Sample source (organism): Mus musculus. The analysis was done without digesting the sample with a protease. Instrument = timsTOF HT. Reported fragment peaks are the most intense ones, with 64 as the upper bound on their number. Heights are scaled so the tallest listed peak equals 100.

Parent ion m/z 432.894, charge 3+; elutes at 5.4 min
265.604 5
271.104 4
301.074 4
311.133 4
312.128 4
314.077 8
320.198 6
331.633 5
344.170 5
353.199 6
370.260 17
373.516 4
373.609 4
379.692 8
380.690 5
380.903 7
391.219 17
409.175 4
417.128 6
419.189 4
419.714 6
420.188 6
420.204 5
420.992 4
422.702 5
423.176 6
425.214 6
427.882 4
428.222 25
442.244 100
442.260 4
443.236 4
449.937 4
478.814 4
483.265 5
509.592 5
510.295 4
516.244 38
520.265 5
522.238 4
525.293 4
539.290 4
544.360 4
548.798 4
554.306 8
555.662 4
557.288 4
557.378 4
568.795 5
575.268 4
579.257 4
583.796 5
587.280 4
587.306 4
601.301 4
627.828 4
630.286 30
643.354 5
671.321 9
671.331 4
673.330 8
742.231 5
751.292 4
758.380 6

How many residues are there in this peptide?
It contains 11 residues.

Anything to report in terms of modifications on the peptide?
No, none to report.

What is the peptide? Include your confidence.
IGRDPKNPRED
Posterior probability: 99%

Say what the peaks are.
{"y3": 419.189, "y4": 516.244, "y5": 630.286, "y6": 758.380, "y6²⁺": 379.692, "y7²⁺": 428.222, "b4": 442.244, "b5": 539.290, "b7²⁺": 391.219, "y7-NH3²⁺": 419.714, "b4-NH3": 425.214}

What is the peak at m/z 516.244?
The ion y4 gives the peak at m/z 516.244; it corresponds to the last 4 residues (PRED), charge 1+.

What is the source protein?
Complement factor B (Cfb, P04186), residues 408 to 418 (shared; other genes: 1).